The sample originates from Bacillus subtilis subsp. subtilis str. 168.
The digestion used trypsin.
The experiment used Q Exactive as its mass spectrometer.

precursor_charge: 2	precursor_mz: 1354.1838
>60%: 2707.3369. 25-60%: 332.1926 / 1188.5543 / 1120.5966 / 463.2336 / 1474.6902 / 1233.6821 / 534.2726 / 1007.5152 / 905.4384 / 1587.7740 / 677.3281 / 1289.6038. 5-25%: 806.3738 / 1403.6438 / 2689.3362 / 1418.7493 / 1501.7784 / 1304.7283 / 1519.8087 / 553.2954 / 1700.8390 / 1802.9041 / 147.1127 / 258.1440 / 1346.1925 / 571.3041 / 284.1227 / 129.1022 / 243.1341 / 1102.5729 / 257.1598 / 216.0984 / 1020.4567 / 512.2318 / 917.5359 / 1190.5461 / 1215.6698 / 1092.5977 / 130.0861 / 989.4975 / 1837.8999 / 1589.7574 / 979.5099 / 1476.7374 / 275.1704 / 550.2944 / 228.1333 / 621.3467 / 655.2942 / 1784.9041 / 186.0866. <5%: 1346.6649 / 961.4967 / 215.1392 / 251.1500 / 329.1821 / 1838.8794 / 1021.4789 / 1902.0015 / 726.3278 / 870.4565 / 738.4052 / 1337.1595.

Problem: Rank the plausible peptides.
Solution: ELLNTLADHLLANTPADVEE(me)AMGQK
Est. probability: 90%

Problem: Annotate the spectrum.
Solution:
  129.1022 y1-H2O
  130.0861 y1-NH3
  147.1127 y1
  186.0866 internal AN
  215.1392 a2
  216.0984 internal NT
  228.1333 internal LN
  243.1341 b2
  251.1500 internal HL
  257.1598 y2-H2O
  258.1440 y2-NH3
  275.1704 y2
  284.1227 internal PAD
  329.1821 internal LNT
  332.1926 y3
  463.2336 y4
  512.2318 internal PADVE
  534.2726 y5
  553.2954 b5-H2O
  571.3041 b5
  655.2942 internal PADVEE(me)
  677.3281 y6
  738.4052 b7-NH3
  806.3738 y7
  870.4565 b8
  905.4384 y8
  989.4975 b9-H2O
  1007.5152 b9
  1020.4567 y9
  1092.5977 a10
  1120.5966 b10
  1188.5543 y11
  1215.6698 b11-H2O
  1233.6821 b11
  1289.6038 y12
  1304.7283 b12
  1403.6438 y13
  1418.7493 b13
  1474.6902 y14
  1519.8087 b14
  1587.7740 y15
  1700.8390 y16
  1784.9041 b17-H2O
  1802.9041 b17
  1837.8999 y17
  1902.0015 b18

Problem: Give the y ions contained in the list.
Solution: y1, y2, y3, y4, y5, y6, y7, y8, y9, y11, y12, y13, y14, y15, y16 and y17.

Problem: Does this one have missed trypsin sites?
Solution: There are none.

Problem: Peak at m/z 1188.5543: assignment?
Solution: The ion y11 accounts for m/z 1188.5543: the last 11 residues (PADVEEAMGQK), charge 1+.

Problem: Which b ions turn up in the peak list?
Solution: b2, b5, b8, b9, b10, b11, b12, b13, b14, b17 and b18.